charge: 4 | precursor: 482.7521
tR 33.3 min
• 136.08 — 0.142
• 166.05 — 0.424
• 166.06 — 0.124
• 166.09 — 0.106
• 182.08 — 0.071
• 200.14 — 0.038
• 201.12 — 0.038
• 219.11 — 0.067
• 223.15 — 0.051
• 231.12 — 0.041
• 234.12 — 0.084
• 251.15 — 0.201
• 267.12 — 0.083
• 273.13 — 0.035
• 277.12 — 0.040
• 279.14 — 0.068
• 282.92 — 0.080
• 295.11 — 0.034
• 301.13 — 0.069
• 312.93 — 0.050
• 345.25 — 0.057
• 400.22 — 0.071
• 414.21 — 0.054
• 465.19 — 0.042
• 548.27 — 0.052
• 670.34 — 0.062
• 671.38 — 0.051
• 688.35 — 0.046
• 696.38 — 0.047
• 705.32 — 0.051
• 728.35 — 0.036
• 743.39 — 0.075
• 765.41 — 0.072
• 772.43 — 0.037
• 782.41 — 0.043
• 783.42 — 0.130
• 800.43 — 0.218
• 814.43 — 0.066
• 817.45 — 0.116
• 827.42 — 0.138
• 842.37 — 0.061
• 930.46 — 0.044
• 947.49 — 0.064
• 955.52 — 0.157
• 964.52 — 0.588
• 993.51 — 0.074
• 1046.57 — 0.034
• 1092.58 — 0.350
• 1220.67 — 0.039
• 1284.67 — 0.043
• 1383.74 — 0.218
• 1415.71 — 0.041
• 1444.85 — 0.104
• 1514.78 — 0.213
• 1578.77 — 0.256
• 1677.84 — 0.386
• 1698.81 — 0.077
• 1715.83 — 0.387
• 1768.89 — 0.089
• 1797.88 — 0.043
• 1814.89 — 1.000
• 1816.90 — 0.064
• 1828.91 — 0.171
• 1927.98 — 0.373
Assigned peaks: 1814.89 -> y13+, 1677.84 -> y12+, 1927.98 -> prec+, 1092.58 -> y8+, 1383.74 -> y10+, 1514.78 -> y11+, 251.15 -> b2+, 955.52 -> y7+, 136.08 -> immonium Y, 827.42 -> y6+, 414.21 -> b3+, 223.15 -> a2+, 696.38 -> y5+, 1797.88 -> y13-NH3+, 1220.67 -> y9+
Call: IHYMYKHKMYRKMV, probability 0.99
Modified residues: none; Calculated monoisotopic mass: 1926.9783 Da; Precursor error: +0.5 ppm; Intensity explained: 42%; Cleavages seen: 9 of 13; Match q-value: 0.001; Species: Homo sapiens

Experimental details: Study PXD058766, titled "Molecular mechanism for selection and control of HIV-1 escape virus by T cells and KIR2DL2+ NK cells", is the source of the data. The study covers Homo sapiens and Human immunodeficiency virus 1. The sample: strain: CD4.221-C*12:02; material: B lymphoblastoid cells; treatment: HIV-1 NL4-3 infection; genotype: virus wild type; time: 3 days post infection; extract: HLA class I peptides (W6/32 immunoprecipitation); fraction: odd fraction pool. No protease step here; the peptides were measured undigested. Data acquired on Q Exactive HF.